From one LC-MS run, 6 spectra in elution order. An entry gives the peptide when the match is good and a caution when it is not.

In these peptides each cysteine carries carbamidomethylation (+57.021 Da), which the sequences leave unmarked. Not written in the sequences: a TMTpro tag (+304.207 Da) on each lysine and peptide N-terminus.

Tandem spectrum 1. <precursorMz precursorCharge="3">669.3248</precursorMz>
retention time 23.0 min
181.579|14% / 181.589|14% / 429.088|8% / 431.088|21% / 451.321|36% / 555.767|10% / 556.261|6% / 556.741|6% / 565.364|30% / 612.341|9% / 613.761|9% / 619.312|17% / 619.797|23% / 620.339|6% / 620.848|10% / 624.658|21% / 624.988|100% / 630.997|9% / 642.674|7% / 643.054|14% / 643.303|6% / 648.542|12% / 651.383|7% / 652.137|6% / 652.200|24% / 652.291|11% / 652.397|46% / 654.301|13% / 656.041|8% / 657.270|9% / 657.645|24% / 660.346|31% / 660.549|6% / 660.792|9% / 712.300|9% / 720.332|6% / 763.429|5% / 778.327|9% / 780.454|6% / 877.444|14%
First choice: HTSSS[+79.9663]NNNQSNK
Chance of being right: 30%
Other candidates: HTS[+79.9663]SSNNNQSNK 25%; HTSS[+79.9663]SNNNQSNK 20%; HT[+79.9663]SSSNNNQSNK 15%
Ions assigned, assuming the first: 652.40 y3, 451.32 y1, 565.36 y2, 613.76 b8++, 712.30 b10-H2O++, 778.33 b11++, 612.34 b3-H2O, 780.45 y4, 556.74 b7++, 763.43 y4-NH3

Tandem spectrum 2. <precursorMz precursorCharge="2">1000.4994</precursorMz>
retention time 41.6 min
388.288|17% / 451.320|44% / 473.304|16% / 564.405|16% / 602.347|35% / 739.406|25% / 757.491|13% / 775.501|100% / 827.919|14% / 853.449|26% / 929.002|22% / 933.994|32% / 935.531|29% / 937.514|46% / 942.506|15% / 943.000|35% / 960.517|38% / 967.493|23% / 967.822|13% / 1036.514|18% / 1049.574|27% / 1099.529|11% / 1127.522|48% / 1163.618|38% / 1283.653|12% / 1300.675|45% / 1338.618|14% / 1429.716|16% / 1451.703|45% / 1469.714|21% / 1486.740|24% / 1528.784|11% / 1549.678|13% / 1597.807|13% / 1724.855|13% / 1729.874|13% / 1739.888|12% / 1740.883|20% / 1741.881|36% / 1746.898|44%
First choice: S[+79.9663]VEHNNCPNLK
Chance of being right: 99%
Theoretical neutral mass: 1998.9844 Da
Ions assigned: 775.50 y4, 1127.52 b7-H3PO4, 1300.68 y8, 1451.70 b10-H3PO4, 451.32 y1, 1163.62 y7, 602.35 b3-H3PO4, 935.53 y5, 1049.57 y6, 853.45 b5-H3PO4, 739.41 b4-H3PO4, 967.49 b6-H3PO4, 1429.72 y9, 564.41 y2, 473.30 b2-H3PO4, 1338.62 b9-H3PO4, 1549.68 b10, 757.49 y4-H2O, 1283.65 y8-NH3, 1528.78 y10

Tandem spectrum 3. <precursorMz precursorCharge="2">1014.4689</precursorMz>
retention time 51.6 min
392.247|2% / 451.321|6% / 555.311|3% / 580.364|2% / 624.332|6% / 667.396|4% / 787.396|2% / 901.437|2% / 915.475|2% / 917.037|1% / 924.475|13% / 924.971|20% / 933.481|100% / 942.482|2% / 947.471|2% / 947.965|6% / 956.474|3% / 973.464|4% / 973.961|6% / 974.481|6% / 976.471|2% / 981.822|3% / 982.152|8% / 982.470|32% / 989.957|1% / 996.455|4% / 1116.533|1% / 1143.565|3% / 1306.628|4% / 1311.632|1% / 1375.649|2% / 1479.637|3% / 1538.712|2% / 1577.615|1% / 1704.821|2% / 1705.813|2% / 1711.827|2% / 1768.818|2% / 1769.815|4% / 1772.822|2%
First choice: SYS[+79.9663]YNNTM[+15.9949]SEK
Chance of being right: 99%
Theoretical neutral mass: 2026.9204 Da
Ions assigned: 982.47 precursor-CH4SO++, 624.33 b3-H3PO4, 451.32 y1, 1306.63 y8, 667.40 y3, 555.31 b2, 1143.57 y7, 1479.64 b10-H3PO4, 1375.65 y9-H3PO4, 915.48 y5, 392.25 b1, 787.40 b4-H3PO4, 1538.71 y10-H3PO4, 580.36 y2, 901.44 b5-H3PO4, 1577.62 b10, 1116.53 b7-H3PO4

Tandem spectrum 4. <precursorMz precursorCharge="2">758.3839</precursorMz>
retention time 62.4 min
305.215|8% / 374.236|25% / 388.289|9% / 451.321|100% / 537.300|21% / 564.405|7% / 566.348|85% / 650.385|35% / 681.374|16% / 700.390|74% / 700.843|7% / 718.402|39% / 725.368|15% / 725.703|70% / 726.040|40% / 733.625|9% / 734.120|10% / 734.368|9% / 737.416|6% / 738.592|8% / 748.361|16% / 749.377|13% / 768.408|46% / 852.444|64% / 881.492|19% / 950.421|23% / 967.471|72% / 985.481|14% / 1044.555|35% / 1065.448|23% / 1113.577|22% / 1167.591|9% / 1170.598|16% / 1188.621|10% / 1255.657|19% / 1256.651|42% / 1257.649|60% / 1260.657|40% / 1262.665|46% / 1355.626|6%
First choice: S[+79.9663]YISDDK
Chance of being right: 99%
Theoretical neutral mass: 1514.7515 Da
Ions assigned: 451.32 y1, 566.35 y2, 967.47 b6-H3PO4, 852.44 b5-H3PO4, 768.41 y4, 1044.56 y6, 650.39 b3-H3PO4, 950.42 b5, 1065.45 b6, 537.30 b2-H3PO4, 881.49 y5, 681.37 y3, 748.36 b3, 749.38 precursor-H2O++, 305.22 cleaved tag, 737.42 b4-H3PO4

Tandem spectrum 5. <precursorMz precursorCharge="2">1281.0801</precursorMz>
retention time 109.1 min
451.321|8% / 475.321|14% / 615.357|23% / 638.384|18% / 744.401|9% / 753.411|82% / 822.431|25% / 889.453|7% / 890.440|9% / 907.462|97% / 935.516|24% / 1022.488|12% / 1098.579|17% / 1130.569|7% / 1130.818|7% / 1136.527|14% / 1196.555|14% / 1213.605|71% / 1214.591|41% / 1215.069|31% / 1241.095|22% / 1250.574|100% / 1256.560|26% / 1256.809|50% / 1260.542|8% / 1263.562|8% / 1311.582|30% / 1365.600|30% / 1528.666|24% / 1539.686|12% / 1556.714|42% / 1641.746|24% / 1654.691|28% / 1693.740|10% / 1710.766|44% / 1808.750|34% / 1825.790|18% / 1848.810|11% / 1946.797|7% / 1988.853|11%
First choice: GLYDS[+79.9663]LYDNNDYENLNVR
Chance of being right: 99%
Theoretical neutral mass: 2560.1444 Da
Ions assigned: 1250.57 y10, 907.46 y7, 753.41 b4, 1213.61 b8-H3PO4, 1710.77 y14-H3PO4, 1556.71 b11-H3PO4, 1808.75 y14, 1311.58 b8, 1365.60 y11, 1654.69 b11, 822.43 b5-H3PO4, 935.52 b6-H3PO4, 1641.75 y13, 1528.67 y12, 615.36 y5, 1825.79 y15-H3PO4, 638.38 b3, 1098.58 b7-H3PO4, 475.32 b2, 1196.56 b7, 1136.53 y9, 1022.49 y8, 1988.85 y16-H3PO4, 1848.81 b13-H3PO4, 744.40 y6, 890.44 y7-NH3, 889.45 y7-H2O, 1946.80 b13

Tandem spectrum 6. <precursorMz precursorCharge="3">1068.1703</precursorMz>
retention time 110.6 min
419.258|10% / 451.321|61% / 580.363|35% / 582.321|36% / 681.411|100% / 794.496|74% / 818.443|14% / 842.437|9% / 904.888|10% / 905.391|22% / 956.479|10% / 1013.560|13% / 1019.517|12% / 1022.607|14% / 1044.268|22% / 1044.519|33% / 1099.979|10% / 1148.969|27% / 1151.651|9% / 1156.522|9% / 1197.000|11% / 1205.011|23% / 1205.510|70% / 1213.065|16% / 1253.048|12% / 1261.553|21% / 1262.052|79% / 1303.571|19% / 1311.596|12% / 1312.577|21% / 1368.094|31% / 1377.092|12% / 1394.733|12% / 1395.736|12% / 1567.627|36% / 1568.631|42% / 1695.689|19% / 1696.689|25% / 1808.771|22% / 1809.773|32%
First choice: NYPYNDDS[+79.9663]DVQLNEEDIITEK
Chance of being right: 98%
Theoretical neutral mass: 3201.4888 Da
Ions assigned: 681.41 y3, 794.50 y4, 451.32 y1, 1568.63 b10 isotope, 582.32 b2, 1567.63 b10, 580.36 y2, 1809.77 b12 isotope, 1696.69 b11 isotope, 1808.77 b12, 1695.69 b11, 818.44 y11++, 1022.61 y6, 1395.74 y9 isotope, 1394.73 y9, 419.26 b1, 956.48 b5, 1151.65 y7, 842.44 b4

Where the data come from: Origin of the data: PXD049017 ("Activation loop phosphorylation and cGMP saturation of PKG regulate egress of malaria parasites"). Sample source (organism): Plasmodium falciparum 3D7. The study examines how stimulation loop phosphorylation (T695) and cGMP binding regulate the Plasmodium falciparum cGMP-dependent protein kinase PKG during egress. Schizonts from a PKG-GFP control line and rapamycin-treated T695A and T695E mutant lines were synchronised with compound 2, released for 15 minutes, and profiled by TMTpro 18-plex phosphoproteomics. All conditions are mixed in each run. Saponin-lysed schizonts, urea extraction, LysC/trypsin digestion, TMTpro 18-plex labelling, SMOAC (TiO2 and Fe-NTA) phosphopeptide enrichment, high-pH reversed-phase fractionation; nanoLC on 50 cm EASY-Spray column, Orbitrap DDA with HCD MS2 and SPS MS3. The sample: strain: 3D7; material: schizonts; treatment: compound 2 for 2 h then washout for 15 min; extract: phosphopeptides (SMOAC TiO2 and Fe-NTA), high pH reversed-phase fraction; tmt mix: PKG-GFP control, pkg T695A and pkg T695E lines (rapamycin treated), 3 biological x 2 technical replicates; fraction: 4. Enzyme used for proteolysis: trypsin. These are CID spectra acquired on Orbitrap Eclipse.